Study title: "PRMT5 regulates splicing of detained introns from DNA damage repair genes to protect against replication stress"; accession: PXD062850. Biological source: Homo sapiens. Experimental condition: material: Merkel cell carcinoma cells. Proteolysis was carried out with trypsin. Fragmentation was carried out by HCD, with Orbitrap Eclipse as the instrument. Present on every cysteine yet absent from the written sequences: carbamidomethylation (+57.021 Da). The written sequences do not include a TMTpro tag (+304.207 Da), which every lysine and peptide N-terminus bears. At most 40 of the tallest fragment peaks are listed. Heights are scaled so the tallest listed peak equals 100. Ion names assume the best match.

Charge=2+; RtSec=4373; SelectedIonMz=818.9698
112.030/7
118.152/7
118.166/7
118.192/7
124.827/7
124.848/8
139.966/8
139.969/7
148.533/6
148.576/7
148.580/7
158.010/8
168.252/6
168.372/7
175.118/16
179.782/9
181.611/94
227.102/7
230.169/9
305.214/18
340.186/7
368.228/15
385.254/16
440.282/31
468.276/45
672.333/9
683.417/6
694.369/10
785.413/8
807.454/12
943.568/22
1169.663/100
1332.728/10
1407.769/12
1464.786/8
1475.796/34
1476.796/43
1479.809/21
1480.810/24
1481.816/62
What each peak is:
  175.118 y1
  385.254 y3
  683.417 y6
  943.568 y8
  1169.663 y10
  468.276 b1
  694.369 b3
  807.454 b4
  368.228 y3-NH3
  440.282 a1
  340.186 PEL internal
  672.333 PELFAN internal
  305.214 whole tag
Rank 1: YPELFANLPIR
Certainty: almost certain, 99%
PTMs: only the fixed ones
Elemental formula: C72[13C]7H122N16[15N]2O19
Observed mass: 1635.925 Da
Order taken from the database: P2-E3, A6-L8, P9-I10